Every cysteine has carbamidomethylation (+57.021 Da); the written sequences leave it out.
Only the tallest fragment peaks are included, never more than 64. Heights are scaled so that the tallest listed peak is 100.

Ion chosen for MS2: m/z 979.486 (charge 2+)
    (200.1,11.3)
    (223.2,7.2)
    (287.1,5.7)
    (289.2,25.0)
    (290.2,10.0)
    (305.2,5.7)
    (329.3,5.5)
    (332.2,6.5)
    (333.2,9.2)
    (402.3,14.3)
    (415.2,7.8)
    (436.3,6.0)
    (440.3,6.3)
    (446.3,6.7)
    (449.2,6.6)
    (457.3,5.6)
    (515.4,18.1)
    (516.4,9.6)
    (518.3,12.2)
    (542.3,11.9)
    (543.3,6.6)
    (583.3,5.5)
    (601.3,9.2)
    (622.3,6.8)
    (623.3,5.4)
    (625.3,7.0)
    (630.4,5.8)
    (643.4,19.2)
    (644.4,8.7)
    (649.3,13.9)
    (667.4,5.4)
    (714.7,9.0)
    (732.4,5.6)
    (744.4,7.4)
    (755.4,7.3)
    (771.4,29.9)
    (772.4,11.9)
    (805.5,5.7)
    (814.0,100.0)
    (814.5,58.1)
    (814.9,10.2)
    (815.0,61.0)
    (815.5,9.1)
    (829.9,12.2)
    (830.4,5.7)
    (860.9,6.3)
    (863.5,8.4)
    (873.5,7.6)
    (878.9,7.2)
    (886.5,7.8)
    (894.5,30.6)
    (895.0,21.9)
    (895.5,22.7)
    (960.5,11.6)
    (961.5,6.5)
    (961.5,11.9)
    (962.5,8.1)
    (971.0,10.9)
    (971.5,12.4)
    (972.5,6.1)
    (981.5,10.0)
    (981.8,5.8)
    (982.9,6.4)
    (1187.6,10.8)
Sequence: VACPLTQ[Deamidated]NLSENDLINR (confidence 0.35); else another sequence or form (confidence 0.65)
Peak assignments: y2 (289.2), y3 (402.3), y4 (515.4), b6-NH3 (625.3), y5 (630.4), y6 (744.4), b7 (771.4), b7 13C (772.4), y14-H2O 2+ (805.5), y14 2+ (814.5), y7 (873.5), y15 2+ (894.5), y8 (960.5), y8 13C (961.5), b9-NH3 (981.5), y10 (1187.6)

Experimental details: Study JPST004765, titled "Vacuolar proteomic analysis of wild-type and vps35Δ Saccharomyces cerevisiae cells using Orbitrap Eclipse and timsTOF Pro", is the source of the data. The sample comes from Saccharomyces cerevisiae. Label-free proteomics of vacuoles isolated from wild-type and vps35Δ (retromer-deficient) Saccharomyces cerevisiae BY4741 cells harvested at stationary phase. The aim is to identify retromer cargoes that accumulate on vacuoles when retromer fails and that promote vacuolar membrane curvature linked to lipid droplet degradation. Sample conditions: strain: BY4741; material: isolated vacuoles; genotype: vps35 deletion; time: stationary phase. Protease: trypsin. Fragment m/z values are accurate only to about 0.5.